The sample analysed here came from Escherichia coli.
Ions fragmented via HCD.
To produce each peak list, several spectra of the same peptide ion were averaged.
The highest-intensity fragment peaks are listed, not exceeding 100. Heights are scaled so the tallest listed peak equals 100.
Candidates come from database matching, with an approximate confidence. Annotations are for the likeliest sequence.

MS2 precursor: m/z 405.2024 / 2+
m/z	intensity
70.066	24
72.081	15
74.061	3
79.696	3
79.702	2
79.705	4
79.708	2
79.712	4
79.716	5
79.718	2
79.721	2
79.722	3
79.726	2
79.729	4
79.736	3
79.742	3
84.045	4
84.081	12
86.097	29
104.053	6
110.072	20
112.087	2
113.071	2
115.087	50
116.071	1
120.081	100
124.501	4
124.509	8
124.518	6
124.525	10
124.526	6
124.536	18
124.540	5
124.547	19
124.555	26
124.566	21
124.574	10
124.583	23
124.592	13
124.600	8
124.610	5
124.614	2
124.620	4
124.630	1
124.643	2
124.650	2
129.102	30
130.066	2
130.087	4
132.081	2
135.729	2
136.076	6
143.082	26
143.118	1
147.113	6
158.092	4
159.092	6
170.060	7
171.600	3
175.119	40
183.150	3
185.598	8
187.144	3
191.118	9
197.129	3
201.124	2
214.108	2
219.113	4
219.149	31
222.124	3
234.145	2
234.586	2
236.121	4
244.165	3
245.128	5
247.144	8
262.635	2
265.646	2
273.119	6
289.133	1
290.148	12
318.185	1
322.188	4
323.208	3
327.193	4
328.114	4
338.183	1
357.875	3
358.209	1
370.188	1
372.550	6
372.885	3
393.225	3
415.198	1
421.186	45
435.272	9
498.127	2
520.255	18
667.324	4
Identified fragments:
| m/z | ion |
|---|---|
| 175.12 | y1 |
| 421.19 | y3 |
| 667.32 | y5 |
| 143.08 | b2 |
| 290.15 | b3 |
| 520.26 | b5 |
| 158.09 | y1-NH3 |
| 273.12 | y2-NH3 |
| 115.09 | a2 |
| 318.19 | int AFV |
| 72.08 | immonium V |
| 104.05 | immonium M |
| 112.09 | immonium R-NH3 |
| 120.08 | immonium F |
Putative peptide: AAFVMDR
How sure: 95%
Modifications: none
Elemental formula: C35H56N10O10S
Calculated monoisotopic mass: 808.3902 Da
Cleavages seen: 5 of 6
From protein: Fe(2+) transporter FeoB (feoB, P33650)
Species: Escherichia coli